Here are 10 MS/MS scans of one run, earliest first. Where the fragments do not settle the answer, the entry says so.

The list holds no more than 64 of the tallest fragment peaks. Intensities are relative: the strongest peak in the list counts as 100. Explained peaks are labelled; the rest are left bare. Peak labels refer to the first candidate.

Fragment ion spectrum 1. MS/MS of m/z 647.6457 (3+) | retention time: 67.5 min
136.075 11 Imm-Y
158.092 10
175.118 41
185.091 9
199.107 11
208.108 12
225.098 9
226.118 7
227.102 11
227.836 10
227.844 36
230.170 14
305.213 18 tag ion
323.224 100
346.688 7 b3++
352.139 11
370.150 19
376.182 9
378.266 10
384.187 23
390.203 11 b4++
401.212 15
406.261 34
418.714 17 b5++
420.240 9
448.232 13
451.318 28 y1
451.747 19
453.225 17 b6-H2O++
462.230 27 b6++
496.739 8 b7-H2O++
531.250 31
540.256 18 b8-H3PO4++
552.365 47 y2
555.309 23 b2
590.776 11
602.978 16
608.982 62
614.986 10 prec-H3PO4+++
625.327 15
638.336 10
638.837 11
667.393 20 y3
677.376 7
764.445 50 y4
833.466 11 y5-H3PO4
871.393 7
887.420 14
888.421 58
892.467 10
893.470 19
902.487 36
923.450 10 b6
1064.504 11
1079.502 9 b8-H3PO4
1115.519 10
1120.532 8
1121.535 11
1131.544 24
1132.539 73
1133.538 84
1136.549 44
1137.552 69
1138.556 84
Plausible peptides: {"(+304.21)-YSHSGSSS(+79.97)PDTK(+304.21)": "uncertain", "(+304.21)-YSHSGSS(+79.97)SPDTK(+304.21)": "uncertain", "(+304.21)-YSHSGS(+79.97)SSPDTK(+304.21)": "outside chance"}
Positional isomers that this scan does not fully resolve.
Species: Homo sapiens
Likely co-fragmented peptide: (+304.21)-TPSSSQPER (2+), giving y1 175.12, y3 401.21, b4 677.38, y8 887.42, b6 892.47

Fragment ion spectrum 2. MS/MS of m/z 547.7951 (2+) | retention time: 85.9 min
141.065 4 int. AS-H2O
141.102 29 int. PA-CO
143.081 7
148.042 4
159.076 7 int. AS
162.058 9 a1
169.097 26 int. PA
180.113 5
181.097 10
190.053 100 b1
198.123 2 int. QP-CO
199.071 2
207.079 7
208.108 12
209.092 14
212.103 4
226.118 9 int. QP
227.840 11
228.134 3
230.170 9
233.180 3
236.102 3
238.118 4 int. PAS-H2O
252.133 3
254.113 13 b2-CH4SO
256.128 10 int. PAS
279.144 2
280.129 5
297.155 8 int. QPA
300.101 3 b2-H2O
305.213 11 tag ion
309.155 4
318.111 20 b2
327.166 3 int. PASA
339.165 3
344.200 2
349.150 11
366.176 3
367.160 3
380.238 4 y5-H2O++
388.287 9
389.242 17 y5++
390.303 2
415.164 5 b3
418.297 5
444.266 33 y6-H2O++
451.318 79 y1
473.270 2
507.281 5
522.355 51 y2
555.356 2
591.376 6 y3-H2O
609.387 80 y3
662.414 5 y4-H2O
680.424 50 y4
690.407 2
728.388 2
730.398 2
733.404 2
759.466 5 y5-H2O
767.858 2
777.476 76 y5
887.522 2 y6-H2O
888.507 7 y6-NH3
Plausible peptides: {"(+42.01)-M(+15.99)QPASAK(+304.21)": "secure"}
PTMs: acetylation on the N-terminus, oxidation on M1 and a TMTpro tag on K7 | Theoretical neutral mass: 1093.5762 Da | Species: Homo sapiens | Order not shown by the fragments: none

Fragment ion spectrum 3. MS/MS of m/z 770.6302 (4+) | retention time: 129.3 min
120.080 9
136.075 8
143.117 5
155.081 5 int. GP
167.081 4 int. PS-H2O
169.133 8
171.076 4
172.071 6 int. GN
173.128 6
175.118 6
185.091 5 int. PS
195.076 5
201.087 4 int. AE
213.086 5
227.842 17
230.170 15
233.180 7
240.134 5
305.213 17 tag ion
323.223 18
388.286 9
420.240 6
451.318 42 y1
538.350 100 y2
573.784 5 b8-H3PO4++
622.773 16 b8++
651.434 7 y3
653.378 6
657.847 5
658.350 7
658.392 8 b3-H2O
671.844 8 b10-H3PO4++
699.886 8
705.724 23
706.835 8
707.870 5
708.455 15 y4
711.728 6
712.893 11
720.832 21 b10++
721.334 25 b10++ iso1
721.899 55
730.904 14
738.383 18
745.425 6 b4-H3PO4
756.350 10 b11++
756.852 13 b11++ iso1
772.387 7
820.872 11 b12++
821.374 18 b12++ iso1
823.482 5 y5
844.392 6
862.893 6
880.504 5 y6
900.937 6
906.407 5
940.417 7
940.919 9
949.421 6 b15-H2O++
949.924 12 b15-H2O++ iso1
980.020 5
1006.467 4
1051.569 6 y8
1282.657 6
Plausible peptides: {"(+304.21)-RQSS(+79.97)PSC(+57.02)GPVAETSSIGNGDGISK(+304.21)": "favoured", "(+304.21)-RQSSPS(+79.97)C(+57.02)GPVAETSSIGNGDGISK(+304.21)": "outside chance", "(+304.21)-RQS(+79.97)SPSC(+57.02)GPVAETSSIGNGDGISK(+304.21)": "outside chance"}
Positional isomers that this scan does not fully resolve.
Species: Homo sapiens

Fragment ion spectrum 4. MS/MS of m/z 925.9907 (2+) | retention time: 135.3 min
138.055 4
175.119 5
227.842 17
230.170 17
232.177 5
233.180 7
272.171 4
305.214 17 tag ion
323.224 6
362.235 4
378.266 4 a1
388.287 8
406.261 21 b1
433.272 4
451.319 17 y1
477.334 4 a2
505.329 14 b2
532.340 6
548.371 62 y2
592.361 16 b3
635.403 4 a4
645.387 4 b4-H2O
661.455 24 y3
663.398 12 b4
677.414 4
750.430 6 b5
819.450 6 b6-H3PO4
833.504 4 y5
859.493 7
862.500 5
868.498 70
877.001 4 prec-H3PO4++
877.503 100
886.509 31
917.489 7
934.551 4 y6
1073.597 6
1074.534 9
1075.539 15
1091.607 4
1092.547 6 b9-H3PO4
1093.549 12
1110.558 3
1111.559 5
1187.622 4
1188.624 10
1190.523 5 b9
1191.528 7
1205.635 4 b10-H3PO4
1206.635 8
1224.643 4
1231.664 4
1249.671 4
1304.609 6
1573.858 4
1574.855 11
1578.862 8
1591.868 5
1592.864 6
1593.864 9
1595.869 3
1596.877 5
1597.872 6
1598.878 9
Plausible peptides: {"(+304.21)-TVSASS(+79.97)TGDLPK(+304.21)": "probable"}
PTMs: a TMTpro tag on the N-terminus, phosphorylation on S6 and a TMTpro tag on K12 | Theoretical neutral mass: 1849.9684 Da | Species: Homo sapiens | Order not shown by the fragments: G8-D9

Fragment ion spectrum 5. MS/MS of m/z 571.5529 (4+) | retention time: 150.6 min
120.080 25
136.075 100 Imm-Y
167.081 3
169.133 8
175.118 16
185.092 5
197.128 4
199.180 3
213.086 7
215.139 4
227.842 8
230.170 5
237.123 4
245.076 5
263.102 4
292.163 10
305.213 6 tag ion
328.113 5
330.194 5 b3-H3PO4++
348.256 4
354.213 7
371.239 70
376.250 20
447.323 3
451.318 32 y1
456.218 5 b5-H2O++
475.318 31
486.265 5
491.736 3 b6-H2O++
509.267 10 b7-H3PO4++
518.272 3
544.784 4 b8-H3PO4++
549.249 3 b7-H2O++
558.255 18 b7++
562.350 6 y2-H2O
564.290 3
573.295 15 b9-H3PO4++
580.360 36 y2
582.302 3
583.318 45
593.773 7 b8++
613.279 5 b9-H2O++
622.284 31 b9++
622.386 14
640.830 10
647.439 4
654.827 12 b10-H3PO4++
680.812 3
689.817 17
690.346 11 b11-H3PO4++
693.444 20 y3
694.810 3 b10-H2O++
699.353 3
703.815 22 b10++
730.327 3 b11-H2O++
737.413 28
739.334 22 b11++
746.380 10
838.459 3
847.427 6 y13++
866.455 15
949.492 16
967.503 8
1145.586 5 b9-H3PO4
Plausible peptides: {"(+304.21)-RES(+79.97)ATADAGYAILEK(+304.21)": "probable", "(+304.21)-RESAT(+79.97)ADAGYAILEK(+304.21)": "outside chance"}
Positional isomers that this scan does not fully resolve.
PTMs: a TMTpro tag on the N-terminus, phosphorylation on S3 and a TMTpro tag on K15 | Theoretical neutral mass: 2282.1805 Da | Species: Homo sapiens | Order not shown by the fragments: R1-E2, S3-D7
Likely co-fragmented peptide: (+304.21)-AVFDETYPDPVR (3+), giving y1 175.12, y3 371.24, b2 475.32, y4 486.27, y5 583.32, b3 622.39, b4 737.41, y6 746.38, b5 866.46, b6 967.50

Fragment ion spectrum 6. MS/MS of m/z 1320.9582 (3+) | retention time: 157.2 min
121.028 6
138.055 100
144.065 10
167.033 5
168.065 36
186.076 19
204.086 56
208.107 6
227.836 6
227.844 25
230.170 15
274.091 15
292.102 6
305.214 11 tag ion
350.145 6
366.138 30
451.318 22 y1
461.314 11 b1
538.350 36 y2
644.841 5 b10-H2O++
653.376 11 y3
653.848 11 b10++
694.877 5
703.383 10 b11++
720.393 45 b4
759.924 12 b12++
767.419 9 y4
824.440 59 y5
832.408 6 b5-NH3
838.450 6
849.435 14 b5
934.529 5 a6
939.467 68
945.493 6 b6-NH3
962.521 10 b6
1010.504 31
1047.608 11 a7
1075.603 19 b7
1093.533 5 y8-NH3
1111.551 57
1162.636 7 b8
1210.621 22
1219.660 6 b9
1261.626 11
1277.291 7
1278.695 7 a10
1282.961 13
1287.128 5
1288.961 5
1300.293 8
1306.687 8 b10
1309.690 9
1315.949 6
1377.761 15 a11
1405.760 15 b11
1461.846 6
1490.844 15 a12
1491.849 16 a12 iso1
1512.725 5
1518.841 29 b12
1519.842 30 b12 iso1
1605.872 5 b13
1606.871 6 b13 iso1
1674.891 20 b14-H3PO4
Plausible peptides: {"(+304.21)-RGSDELLSGSVLSS(+79.97)PNSNM(+15.99)SSM(+15.99)VVTANGNDSK(+304.21)": "uncertain", "(+304.21)-RGSDELLSGSVLSSPNSNM(+15.99)SSM(+15.99)VVT(+79.97)ANGNDSK(+304.21)": "outside chance", "(+304.21)-RGSDELLSGSVLSSPNSNM(+15.99)S(+79.97)SM(+15.99)VVTANGNDSK(+304.21)": "outside chance", "(+304.21)-RGSDELLSGSVLSSPNSNM(+15.99)SS(+79.97)M(+15.99)VVTANGNDSK(+304.21)": "outside chance"}
Positional isomers that this scan does not fully resolve.

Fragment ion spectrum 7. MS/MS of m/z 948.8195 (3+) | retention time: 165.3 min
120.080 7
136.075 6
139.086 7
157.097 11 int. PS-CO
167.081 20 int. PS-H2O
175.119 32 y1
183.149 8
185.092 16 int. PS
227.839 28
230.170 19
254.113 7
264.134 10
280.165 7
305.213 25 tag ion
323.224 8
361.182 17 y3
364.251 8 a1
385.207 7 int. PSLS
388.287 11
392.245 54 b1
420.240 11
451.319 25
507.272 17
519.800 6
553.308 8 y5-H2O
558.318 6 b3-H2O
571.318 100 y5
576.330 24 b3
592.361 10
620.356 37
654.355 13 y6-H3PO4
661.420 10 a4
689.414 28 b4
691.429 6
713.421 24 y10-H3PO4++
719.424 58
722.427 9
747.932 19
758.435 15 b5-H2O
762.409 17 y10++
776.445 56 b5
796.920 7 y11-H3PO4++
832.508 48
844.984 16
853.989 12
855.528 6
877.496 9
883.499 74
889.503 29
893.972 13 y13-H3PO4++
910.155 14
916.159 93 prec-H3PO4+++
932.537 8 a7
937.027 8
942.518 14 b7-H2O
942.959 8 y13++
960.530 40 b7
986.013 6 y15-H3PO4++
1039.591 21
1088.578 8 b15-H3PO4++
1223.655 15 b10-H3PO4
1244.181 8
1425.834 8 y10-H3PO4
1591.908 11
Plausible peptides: {"(+304.21)-SPSLSPSPPS(+79.97)PLEK(+304.21)T(+79.97)PLGER": "secure"}
PTMs: a TMTpro tag on the N-terminus, phosphorylation on S10, a TMTpro tag on K14 and phosphorylation on T15 | Theoretical neutral mass: 2843.4368 Da | Species: Homo sapiens | Order not shown by the fragments: P2-S3, P6-S7, P8-S10, P11-T15, P16-L17, G18-E19

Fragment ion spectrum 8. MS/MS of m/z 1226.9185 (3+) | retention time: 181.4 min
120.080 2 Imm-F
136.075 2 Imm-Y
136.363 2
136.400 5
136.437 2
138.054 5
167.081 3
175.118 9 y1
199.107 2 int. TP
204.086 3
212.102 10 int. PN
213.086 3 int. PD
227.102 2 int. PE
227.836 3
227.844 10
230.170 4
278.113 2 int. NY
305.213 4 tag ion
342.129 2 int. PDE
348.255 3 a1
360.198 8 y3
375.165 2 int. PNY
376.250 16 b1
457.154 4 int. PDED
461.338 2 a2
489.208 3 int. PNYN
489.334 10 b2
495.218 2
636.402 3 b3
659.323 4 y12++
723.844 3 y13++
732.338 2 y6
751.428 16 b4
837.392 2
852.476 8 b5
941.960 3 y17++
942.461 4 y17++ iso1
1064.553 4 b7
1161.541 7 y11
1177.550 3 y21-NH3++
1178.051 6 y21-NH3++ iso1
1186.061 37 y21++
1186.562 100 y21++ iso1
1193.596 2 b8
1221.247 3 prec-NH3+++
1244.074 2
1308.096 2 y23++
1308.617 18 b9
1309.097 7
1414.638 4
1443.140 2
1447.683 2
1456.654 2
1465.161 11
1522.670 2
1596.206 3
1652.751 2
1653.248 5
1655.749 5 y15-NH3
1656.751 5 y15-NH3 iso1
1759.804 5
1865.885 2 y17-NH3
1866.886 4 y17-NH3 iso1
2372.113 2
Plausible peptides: {"(+304.21)-AIFDTPDEDPNYNPLPEERPGGFAWGEGQR": "secure"}
PTMs: a TMTpro tag on the N-terminus | Theoretical neutral mass: 3677.7347 Da | Species: Homo sapiens | Order not shown by the fragments: P6-D7, P10-N13, P14-E17, P20-A24, W25-E27, G28-Q29

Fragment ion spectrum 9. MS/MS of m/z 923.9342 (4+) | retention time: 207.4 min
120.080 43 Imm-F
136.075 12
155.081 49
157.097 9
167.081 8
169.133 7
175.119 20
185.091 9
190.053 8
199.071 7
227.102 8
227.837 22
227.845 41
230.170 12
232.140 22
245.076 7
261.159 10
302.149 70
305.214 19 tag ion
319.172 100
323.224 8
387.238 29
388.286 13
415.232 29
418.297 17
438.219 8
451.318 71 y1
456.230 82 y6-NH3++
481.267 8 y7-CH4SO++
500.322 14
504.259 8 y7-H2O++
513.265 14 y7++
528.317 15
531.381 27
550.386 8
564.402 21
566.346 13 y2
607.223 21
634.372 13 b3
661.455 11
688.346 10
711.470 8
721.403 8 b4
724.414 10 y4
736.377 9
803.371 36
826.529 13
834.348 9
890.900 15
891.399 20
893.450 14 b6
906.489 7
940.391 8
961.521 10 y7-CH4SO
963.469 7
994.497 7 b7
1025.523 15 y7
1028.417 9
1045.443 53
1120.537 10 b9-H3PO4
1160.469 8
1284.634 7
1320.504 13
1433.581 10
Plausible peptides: {"(+304.21)-ESLSGDTGS(+79.97)LSC(+57.02)DNALFVIDTTPGM(+15.99)SADK(+304.21)": "uncertain", "(+304.21)-ESLSGDTGSLS(+79.97)C(+57.02)DNALFVIDTTPGM(+15.99)SADK(+304.21)": "outside chance"}
Positional isomers that this scan does not fully resolve.

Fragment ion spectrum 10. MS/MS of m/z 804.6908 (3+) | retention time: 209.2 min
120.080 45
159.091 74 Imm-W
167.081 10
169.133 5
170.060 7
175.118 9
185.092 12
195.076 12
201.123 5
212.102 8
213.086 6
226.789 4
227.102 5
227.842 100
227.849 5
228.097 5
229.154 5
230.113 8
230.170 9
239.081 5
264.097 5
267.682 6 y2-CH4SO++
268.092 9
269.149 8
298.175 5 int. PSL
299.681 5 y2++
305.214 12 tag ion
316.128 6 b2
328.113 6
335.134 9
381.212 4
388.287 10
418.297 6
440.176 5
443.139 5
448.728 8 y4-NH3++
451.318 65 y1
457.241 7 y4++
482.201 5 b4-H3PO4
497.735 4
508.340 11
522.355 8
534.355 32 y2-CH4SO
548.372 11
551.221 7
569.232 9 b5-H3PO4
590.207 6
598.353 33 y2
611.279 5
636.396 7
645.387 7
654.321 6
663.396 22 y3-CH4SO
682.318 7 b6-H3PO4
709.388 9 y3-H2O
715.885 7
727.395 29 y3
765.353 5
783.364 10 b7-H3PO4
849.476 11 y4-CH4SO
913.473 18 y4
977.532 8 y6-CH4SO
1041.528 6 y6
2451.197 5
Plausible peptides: {"(+42.01)-SWS(+79.97)PSLTTQTC(+57.02)GAWEM(+15.99)K(+304.21)": "favoured", "(+42.01)-SWSPS(+79.97)LTTQTC(+57.02)GAWEM(+15.99)K(+304.21)": "outside chance"}
Positional isomers that this scan does not fully resolve.
Species: Homo sapiens

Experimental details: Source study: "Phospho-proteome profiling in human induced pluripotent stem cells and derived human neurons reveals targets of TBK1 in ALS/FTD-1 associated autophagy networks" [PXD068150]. The biological material was derived from Homo sapiens. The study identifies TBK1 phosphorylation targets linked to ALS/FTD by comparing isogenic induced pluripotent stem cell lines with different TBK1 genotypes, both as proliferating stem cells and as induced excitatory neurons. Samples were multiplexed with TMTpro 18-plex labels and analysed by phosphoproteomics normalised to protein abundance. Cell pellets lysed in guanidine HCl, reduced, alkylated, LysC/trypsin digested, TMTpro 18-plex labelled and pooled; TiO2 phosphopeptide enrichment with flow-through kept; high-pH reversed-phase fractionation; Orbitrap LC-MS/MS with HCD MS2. The digestion used trypsin. Fragmentation by HCD.